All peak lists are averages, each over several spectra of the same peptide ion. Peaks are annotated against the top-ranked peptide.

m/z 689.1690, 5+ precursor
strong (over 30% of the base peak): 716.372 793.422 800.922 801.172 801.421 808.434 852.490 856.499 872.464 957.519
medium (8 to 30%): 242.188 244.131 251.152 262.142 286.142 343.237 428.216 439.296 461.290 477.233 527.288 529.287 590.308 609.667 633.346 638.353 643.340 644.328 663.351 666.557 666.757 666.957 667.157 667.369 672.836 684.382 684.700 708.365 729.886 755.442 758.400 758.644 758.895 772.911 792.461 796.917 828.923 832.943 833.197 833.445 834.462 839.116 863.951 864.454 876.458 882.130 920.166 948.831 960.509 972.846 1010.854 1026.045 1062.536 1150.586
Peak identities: y(2) +DK = 262.142, y(4) +SQ = 477.233, y(12)^2+ = 716.372, y(13)^2+ +L = 772.911, y(14)^2+ +A = 808.434, y(15)^2+ +Q = 872.464, y(17)^2+ +GL = 957.519, y(18)^2+ +H = 1026.045, y(22)^3+ = 839.116, y(23)^3+ +E = 882.130, y(25)^3+ +SI = 948.831, y(27)^3+ +DA = 1010.854, y(30)^5+ +KGL = 666.557, b(2) +LK = 242.188, b(15)^2+ = 793.422, b(15)^3+ = 529.287, b(17)^3+ +LQ = 609.667, b(18)^3+ +A = 633.346, y(2)-H2O = 244.131, y(15)-NH3^2+ = 863.951, int GLD = 286.142, y(30)^5+ 13C = 666.757, y(30)^5+ 13C2 = 666.957, y(30)^5+ 13C3 = 667.157, y(15)-NH3^2+ 13C = 864.454
Putative peptide: LKGLDASIEHDIVHGLQALPSRIEQMLSQDK
Probability: 99%
Not ruled out: none
Calculated monoisotopic mass: 3440.8086 Da; Explained intensity: 40%; Protein match: Glutamine--fructose-6-phosphate aminotransferase [isomerizing] (glmS, P17169); Location: 423-453; Residues the ladder does not order: G3-L4, D5-A6, S7-I8, H10-V13, P20-L27, S28-Q29, D30-K31

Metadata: The sample was obtained from Escherichia coli. The method of fragmentation was HCD.